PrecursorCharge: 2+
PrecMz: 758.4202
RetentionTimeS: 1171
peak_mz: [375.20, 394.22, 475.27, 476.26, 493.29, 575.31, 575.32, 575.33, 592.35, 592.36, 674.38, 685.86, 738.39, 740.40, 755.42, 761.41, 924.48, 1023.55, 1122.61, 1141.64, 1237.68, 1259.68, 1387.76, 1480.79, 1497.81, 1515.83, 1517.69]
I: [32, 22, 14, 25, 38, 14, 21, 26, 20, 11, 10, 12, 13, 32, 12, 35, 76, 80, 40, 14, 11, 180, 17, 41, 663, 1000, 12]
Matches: {"QKHVVYSVTVNNK": 0.99}
Mods: none | Mass error: +3.5 ppm | Cleavages seen: 9 of 12 | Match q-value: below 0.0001 | Residues the ladder does not order: T9-V10, N11-K13
What each peak is: 375.20 (y(3)), 394.22 (b(3)), 475.27 (b(4)-H2O), 476.26 (b(4)-NH3), 493.29 (b(4)), 575.31 (y(5)), 575.33 (b(5)-NH3), 592.35 (b(5)), 674.38 (y(6)), 738.39 (b(6)-NH3), 755.42 (b(6)), 761.41 (y(7)), 924.48 (y(8)), 1023.55 (y(9)), 1122.61 (y(10)), 1141.64 (b(10)), 1237.68 (b(11)-H2O), 1259.68 (y(11)), 1387.76 (y(12)), 1515.83 (precursor)

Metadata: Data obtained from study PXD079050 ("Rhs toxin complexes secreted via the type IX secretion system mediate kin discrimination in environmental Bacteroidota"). Material from Chryseobacterium nematophagum was analysed. Proteolytic enzyme: trypsin. Mass spectrometer: timsTOF HT.